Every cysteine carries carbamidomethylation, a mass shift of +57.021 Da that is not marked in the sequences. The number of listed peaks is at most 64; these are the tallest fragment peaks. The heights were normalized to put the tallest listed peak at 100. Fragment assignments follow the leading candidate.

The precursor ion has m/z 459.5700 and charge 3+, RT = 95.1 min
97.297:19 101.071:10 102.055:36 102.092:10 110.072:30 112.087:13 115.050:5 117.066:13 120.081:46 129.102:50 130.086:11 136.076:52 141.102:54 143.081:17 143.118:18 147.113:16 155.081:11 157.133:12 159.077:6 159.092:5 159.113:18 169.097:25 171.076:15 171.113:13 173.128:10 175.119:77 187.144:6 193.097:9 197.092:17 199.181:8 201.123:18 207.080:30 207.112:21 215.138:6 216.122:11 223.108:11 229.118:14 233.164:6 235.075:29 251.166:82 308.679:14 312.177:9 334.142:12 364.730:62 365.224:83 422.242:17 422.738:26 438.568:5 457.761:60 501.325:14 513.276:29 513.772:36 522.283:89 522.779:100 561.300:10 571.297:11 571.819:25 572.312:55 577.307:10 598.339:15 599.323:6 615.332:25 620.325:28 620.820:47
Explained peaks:
E immonium 102.055
R-NH3 immonium 112.087
b2-CH4SO 171.076
y1 175.119
a2 207.080
b2 235.075
y4^2+ 251.166
b3 334.142
y6^2+ 364.730
y7^2+ 422.242
y8^2+ 457.761
y4 501.325
y9-H2O^2+ 513.276
y9-NH3^2+ 513.772
y9^2+ 522.283
y10^2+ 571.819
y5-NH3 598.339
y11^2+ 615.332
Likeliest peptide: M[Oxidation]SVEADINGLRR
Reliability: very strong
Modified residues: oxidation on M1; Elemental formula: C55H97N19O20S; Calculated mass: 1375.6878 Da; Intensity explained: 40%; Protein: Keratin, type I cytoskeletal 14 (KRT14, P02533); Residues: 212-223; Protein's organism: Homo sapiens; Order not fixed by the main ion series: I7-N8, G9-R11

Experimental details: Organism(s): Escherichia coli. Marine planktonic community metaproteomes were collected from the Pacific, Atlantic and Southern Ocean across depths and three size fractions. The design compares size fractions and depth layers of the water column. Sample conditions: material: seawater plankton. Protease for the digest: trypsin. Instrument: Q Exactive.